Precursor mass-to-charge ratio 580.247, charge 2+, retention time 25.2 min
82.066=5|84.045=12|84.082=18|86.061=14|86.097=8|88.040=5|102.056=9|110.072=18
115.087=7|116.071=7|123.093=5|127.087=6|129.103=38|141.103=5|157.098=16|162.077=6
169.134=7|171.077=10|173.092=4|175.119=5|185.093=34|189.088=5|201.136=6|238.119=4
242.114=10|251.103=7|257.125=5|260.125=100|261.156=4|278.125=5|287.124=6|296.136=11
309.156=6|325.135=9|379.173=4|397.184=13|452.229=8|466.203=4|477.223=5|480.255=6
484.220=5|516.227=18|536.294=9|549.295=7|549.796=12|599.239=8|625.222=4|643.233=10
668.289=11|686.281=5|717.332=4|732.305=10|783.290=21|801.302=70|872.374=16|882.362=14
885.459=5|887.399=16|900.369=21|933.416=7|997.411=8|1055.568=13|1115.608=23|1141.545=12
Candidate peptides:
1. ASHTSDSDVPSG (99%)
Chemical formula: C45H70N14O22; Matched intensity: 51%; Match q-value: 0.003; Protein match: Clusterin (CLU, P10909); Location: 390-401; Species: Homo sapiens
Interpreted peaks: {"260.125": "y3", "296.136": "b3", "397.184": "b4", "484.220": "b5", "599.239": "b6", "686.281": "b7", "801.302": "b8", "900.369": "b9", "997.411": "b10", "242.114": "y3-H2O", "278.125": "b3-H2O", "379.173": "b4-H2O", "466.203": "b5-H2O", "783.290": "b8-H2O", "882.362": "b9-H2O", "872.374": "a9", "157.098": "internal PS-CO", "171.077": "internal TS-H2O", "185.093": "internal PS", "189.088": "internal TS", "88.040": "Imm-D", "110.072": "Imm-H"}

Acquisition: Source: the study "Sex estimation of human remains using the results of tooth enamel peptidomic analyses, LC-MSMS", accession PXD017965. Biological source: Homo sapiens. The sample: material: tooth enamel (archaeological remains). Proteolytic digestion was not part of the sample preparation. Acquired on Q Exactive.